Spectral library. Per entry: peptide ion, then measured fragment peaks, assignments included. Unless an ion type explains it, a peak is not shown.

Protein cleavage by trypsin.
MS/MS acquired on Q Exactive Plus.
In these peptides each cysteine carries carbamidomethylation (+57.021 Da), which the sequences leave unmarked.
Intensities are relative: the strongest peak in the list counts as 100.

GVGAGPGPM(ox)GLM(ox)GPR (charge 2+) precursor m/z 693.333
```
> (86.097,24) "imm. L/I"
> (101.071,15) "int. GA-CO"
> (127.087,63) "int. GP-CO"
> (129.066,13) "int. GA"
> (129.102,47) "a2"
> (155.081,54) "int. GP"
> (157.097,26) "b2"
> (175.119,27) "y1"
> (212.103,12) "int. GPG"
> (214.118,48) "b3"
> (226.118,18) "int. AGP"
> (329.193,19) "y3"
> (413.713,20) "y8-CH4SO++"
> (445.713,31) "y8++"
> (474.225,18) "y9++"
> (478.239,14) "b7-H2O"
> (490.751,70) "y10-CH4SO++"
> (519.265,24) "y11-CH4SO++"
> (522.751,100) "y10++"
> (551.262,45) "y11++"
> (646.333,18) "y6"
> (826.424,23) "y8-CH4SO"
> (883.445,16) "y9-CH4SO"
> (890.415,17) "y8"
> (947.440,18) "y9"
> (980.493,28) "y10-CH4SO"
> (1037.517,18) "y11-CH4SO"
> (1044.491,15) "y10"
```
How sure: confident, 98%